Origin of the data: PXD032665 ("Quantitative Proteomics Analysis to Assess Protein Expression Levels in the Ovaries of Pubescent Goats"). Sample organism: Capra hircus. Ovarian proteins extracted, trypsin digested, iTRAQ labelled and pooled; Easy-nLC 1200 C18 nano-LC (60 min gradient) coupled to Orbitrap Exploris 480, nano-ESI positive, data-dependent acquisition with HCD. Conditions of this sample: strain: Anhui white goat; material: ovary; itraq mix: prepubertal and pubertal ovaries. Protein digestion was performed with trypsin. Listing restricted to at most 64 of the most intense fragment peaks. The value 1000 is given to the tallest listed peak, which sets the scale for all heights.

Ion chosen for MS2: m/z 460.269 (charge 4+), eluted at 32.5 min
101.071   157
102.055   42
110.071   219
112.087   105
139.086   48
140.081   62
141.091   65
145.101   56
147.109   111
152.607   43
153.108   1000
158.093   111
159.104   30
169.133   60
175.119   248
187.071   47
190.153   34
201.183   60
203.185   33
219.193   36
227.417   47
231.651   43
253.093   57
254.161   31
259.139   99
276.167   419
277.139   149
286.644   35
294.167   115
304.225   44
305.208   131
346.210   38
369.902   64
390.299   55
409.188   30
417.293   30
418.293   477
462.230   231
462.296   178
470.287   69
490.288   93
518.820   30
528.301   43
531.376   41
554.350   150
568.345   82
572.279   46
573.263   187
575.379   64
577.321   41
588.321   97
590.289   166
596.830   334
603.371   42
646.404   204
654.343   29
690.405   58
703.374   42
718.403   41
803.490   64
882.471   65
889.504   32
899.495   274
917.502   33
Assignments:
b1 418.293
y2 276.167
y10 2+ 596.830
y8 899.495
y1 175.119
y4 462.230
imm(H) 110.071
b3 646.404
y5-NH3 573.263
y5 590.289
imm(Q) 101.071
internal-HR 294.167
y1-NH3 158.093
imm(R-NH3) 112.087
y2-NH3 259.139
y10-NH3 2+ 588.321
internal-HRPV 490.288
b7 2+ 568.345
b5 2+ 470.287
y8-NH3 882.471
internal-DH 253.093
a1 390.299
internal-GE 187.071
y5-H2O 572.279
y9 2+ 528.301
imm(E) 102.055
y6 703.374
b2 531.376
b6 3+ 346.210
y5-H2O 2+ 286.644
internal-RP 254.161
y11 2+ 654.343
Candidates:
1. (itraq8)-LLDHRPVIQGETR (0.99)
Molecular formula: C73[13C]7H136N25[15N]O23 | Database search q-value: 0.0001 | Measured neutral mass: 1837.047 Da | Order not fixed by the main ion series: G10-E11